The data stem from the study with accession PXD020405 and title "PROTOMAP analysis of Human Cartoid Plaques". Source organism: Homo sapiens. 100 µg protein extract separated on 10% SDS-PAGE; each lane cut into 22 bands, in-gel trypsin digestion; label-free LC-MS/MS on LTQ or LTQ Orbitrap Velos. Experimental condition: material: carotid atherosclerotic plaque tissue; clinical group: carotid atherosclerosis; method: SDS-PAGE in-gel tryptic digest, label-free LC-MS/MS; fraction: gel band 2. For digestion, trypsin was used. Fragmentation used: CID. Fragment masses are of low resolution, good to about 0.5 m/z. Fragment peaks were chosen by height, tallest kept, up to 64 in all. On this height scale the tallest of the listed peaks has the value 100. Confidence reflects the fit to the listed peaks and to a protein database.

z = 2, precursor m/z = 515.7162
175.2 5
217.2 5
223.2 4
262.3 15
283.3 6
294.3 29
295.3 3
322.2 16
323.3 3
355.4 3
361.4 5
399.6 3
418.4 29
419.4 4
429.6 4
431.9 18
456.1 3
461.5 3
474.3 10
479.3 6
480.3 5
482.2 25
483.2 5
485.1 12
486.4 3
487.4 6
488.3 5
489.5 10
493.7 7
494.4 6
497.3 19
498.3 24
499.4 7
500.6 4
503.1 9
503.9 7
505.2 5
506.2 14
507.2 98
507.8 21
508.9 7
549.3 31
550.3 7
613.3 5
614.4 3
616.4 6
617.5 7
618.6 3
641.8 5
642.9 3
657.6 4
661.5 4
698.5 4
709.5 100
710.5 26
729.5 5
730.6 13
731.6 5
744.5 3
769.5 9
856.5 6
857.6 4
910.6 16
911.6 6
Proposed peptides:
1. C(pam)FC(cam)MGVSR (0.75)
Peak identities: 175.2 (y1), 262.3 (y2), 294.3 (a2), 322.2 (b2), 361.4 (y3), 418.4 (y4), 419.4 (y4 M+1), 482.2 (b3), 483.2 (b3 M+1), 507.2 (precursor-18^2), 549.3 (y5), 550.3 (y5 M+1), 613.3 (b4), 709.5 (y6), 710.5 (y6 M+1), 769.5 (b6)